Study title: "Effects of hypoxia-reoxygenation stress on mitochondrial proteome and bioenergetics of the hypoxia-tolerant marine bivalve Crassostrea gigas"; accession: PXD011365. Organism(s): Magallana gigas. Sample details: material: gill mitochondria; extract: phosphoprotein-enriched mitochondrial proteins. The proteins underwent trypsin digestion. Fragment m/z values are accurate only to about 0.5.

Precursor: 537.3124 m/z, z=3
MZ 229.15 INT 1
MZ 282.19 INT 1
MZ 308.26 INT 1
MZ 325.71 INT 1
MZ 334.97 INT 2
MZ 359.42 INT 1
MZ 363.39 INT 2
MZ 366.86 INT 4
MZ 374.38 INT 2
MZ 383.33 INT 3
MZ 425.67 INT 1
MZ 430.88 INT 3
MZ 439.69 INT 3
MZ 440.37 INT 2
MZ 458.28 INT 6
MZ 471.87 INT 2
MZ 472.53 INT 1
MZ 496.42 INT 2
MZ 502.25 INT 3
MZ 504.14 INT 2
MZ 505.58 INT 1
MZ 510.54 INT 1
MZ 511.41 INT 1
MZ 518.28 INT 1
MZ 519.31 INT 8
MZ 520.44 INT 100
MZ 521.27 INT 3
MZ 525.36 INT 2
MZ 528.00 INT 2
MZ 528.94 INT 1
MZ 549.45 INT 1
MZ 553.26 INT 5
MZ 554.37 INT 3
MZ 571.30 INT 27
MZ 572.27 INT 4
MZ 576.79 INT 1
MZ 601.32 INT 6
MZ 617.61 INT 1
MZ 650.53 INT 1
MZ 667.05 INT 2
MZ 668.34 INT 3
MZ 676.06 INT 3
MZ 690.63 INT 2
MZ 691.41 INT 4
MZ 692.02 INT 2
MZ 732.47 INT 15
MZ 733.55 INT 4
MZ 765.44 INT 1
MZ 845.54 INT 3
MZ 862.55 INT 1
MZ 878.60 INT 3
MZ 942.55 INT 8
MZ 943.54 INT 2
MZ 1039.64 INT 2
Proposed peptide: IDTQLPPLMEIVLK
Confidence: 99%
Other candidates: nothing close
Modifications: none
Precursor mass error: -0.4 ppm
Share of listed intensity explained: 80%
Cleavages seen: 8 of 13
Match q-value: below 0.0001
Residues whose order the peaks leave open: I1-D2, T3-Q4, E10-V12, L13-K14
Ions assigned: y5 601.32, y6 732.47, y6++ 366.86, y7 845.54, y8 942.55, y9 1039.64, y9++ 520.44, y12++ 691.41, b4 458.28, b5 571.30, b6 668.34, b7 765.44, b7++ 383.33, b8 878.60, b8++ 439.69, b12++ 676.06, b5-H2O 553.26, b7-H2O++ 374.38, b8-H2O++ 430.88, b9-H2O++ 496.42, b12-H2O++ 667.05, b5 isotope 572.27, y6 isotope 733.55, y8 isotope 943.54